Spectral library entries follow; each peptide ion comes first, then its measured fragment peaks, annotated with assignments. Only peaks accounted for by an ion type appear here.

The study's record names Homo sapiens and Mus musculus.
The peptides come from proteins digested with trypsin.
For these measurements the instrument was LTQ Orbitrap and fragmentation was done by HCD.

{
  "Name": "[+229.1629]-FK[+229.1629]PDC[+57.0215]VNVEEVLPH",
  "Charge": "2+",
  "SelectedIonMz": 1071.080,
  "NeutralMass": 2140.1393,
  "Mz": [110.071,156.077,230.170,235.119,253.129,349.243,377.239,660.362,660.863,706.501,709.896,734.495,774.417,838.938,946.574,1177.678,1205.674,1206.674,1319.714,1320.718,1547.826],
  "rel_int": [0.278,1.000,0.979,0.860,0.589,0.060,0.100,0.538,0.806,0.127,0.156,0.292,0.198,0.087,0.198,0.055,0.045,0.051,0.108,0.154,0.046],
  "annotation": ["H immonium","y1","cleaved tag","y2-H2O","y2","a1","b1","b7(2+)","b7(2+) 13C","a2","b8(2+)","b2","b9(2+)","b10(2+)","b4","a6","b6","b6 13C","b7","b7 13C","b9"]
}
Confidence in the match: firm, 99%

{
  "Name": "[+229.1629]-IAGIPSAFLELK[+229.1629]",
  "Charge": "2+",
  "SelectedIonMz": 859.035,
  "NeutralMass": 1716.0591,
  "Mz": [120.080,167.081,183.149,185.092,211.143,230.170,238.118,256.128,315.259,343.254,376.275,403.197,414.291,471.312,489.359,556.401,584.396,618.401,645.323,731.486,768.480,839.518,878.556,949.591,986.587,1036.622,1099.671,1133.674,1228.709,1303.780,1374.816],
  "rel_int": [0.109,0.043,0.104,0.049,0.083,1.000,0.066,0.081,0.241,0.284,0.435,0.065,0.213,0.867,0.374,0.376,0.407,0.156,0.065,0.120,0.048,0.075,0.079,0.053,0.061,0.055,0.043,0.471,0.046,0.057,0.081],
  "annotation": ["F immonium","PS-H2O internal","IP-CO internal","PS internal","IP internal","cleaved tag","PSA-H2O internal","PSA internal","a1","b1","y1","PSAF internal","b2","b3","y2","a4","b4","y3","PSAFLE internal","y4","b6","b7","y5","y6","b8","y7","b9","y8","b10","y10","y11"]
}
Confidence in the match: firm, 99%

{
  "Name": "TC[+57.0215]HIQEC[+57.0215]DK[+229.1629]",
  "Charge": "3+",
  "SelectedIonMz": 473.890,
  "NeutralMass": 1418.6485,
  "Mz": [110.071,133.043,223.155,230.170,244.075,251.150,270.102,298.097,376.278,379.208,381.134,399.144,411.180,484.233,491.305,494.216,512.228,539.238,634.307,640.285,651.335,762.367,780.376,891.410],
  "rel_int": [0.447,0.336,0.225,0.349,0.070,0.198,0.052,0.418,1.000,0.054,0.175,0.982,0.168,0.100,0.779,0.048,0.219,0.051,0.069,0.111,0.330,0.071,0.108,0.070],
  "annotation": ["H immonium","C(cam) immonium","HI-CO internal","cleaved tag","b2-H2O","HI internal","C[+57.0215]H-CO internal","C[+57.0215]H internal","y1","HIQ internal","b3-H2O","b3","C[+57.0215]HI internal","a4","y2","b4-H2O","b4","C[+57.0215]HIQ internal","y3-NH3","b5","y3","y4-H2O","y4","y5-NH3"]
}
Confidence in the match: firm, 99%

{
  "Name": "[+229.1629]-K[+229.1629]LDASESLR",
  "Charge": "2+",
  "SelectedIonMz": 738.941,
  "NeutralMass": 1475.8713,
  "Mz": [158.092,173.128,175.118,201.123,230.170,271.176,375.234,443.790,487.308,551.829,559.432,586.338,587.428,595.344,642.877,644.333,651.885,662.345,700.512,729.934,730.428,777.373,815.538,886.572,890.456,945.611,973.608,1074.653,1102.649,1161.685,1189.682],
  "rel_int": [0.147,0.081,0.771,0.069,0.782,0.060,0.335,0.076,0.134,0.255,0.088,0.155,0.166,0.251,0.069,0.076,0.058,1.000,0.069,0.088,0.185,0.102,0.548,0.070,0.143,0.073,0.078,0.112,0.156,0.110,0.091],
  "annotation": ["y1-NH3","SL-CO internal","y1","SL internal","cleaved tag","y2-NH3","y3","b4(2+)","b5(2+)","b6(2+)","a1","b7-H2O(2+)","b1","b7(2+)","b8-H2O(2+)","y6-H2O","b8(2+)","y6","b2","p-H2O(2+)","p-NH3(2+)","y7","b3","b4","y8","a5","b5","a6","b6","a7","b7"]
}
Confidence in the match: firm, 99%